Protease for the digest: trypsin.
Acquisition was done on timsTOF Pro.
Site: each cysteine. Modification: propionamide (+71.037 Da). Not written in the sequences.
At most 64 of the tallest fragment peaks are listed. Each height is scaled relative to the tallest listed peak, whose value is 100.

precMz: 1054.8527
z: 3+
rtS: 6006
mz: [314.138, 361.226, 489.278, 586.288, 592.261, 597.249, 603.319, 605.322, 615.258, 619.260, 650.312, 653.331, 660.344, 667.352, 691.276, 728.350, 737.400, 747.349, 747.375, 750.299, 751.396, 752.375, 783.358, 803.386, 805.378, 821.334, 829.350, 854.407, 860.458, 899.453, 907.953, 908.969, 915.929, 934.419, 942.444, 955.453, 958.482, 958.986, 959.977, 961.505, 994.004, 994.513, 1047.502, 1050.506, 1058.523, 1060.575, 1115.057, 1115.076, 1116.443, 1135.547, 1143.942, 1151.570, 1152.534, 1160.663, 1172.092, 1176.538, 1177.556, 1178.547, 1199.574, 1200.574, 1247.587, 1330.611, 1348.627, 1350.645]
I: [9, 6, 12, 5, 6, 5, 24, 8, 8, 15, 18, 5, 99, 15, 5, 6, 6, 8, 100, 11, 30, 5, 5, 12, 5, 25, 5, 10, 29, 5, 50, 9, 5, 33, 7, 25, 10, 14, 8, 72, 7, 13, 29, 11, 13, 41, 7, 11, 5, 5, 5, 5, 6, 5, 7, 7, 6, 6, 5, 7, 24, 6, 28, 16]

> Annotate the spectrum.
{"y4": 489.278, "y5": 603.319, "y6": 660.344, "y7": 747.375, "y8": 860.458, "y9": 961.505, "y10": 1060.575, "y12++": 667.352, "y14++": 751.396, "y17++": 907.953, "y18++": 958.482, "y19++": 994.004, "y20++": 1058.523, "y21++": 1115.057, "b6": 619.260, "b7": 750.299, "b8": 821.334, "b9": 934.419, "b10": 1047.502, "b11": 1176.538, "b12": 1247.587, "b13": 1348.627, "y5-NH3": 586.288, "y17-NH3++": 899.453, "b13-H2O": 1330.611, "int. TPD": 314.138, "y18++ isotope": 958.986, "y19++ isotope": 994.513}

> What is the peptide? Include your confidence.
{"MGMEAVMALLEATPDTPACVVTLSGNQSVR": "99%"}

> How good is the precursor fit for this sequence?
The theoretical m/z is 1054.8482, which gives an error of +4.2 ppm.

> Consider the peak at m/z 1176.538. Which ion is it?
Assignment for m/z 1176.538: b11, i.e. the first 11 residues (MGMEAVMALLE), charge 1+.

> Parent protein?
ATP-dependent 6-phosphofructokinase, liver type (PFKL, P17858), residues 316 to 345.